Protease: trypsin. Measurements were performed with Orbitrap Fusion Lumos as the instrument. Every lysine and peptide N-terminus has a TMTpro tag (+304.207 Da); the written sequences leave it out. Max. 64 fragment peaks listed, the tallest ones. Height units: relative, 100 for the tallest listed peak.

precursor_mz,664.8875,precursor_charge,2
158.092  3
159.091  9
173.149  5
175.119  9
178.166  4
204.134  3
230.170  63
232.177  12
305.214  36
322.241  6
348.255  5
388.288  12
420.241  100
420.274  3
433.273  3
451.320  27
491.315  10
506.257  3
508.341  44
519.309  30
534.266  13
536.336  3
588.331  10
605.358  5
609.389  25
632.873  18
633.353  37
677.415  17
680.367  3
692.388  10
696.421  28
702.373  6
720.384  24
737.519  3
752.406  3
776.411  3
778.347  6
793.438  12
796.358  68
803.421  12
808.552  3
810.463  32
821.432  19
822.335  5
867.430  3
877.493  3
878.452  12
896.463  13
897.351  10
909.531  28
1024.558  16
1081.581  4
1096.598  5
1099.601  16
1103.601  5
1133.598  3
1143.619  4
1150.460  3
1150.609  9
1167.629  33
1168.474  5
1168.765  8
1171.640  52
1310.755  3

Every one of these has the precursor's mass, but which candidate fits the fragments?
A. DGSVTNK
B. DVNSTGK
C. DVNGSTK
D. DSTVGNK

Candidate B. Matched fragment ions of the b and y series: 4 for A, 12 for B, 8 for C and 4 for D.

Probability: 99%
Fragment annotation:
451.320  y1
508.341  y2
609.389  y3
696.421  y4
810.463  y5
909.531  y6
420.241  b1
519.309  b2
633.353  b3
720.384  b4
821.432  b5
878.452  b6
793.438  y5-NH3
702.373  b4-H2O
803.421  b5-H2O
491.315  a2
605.358  a3
692.388  a4
305.214  tag ion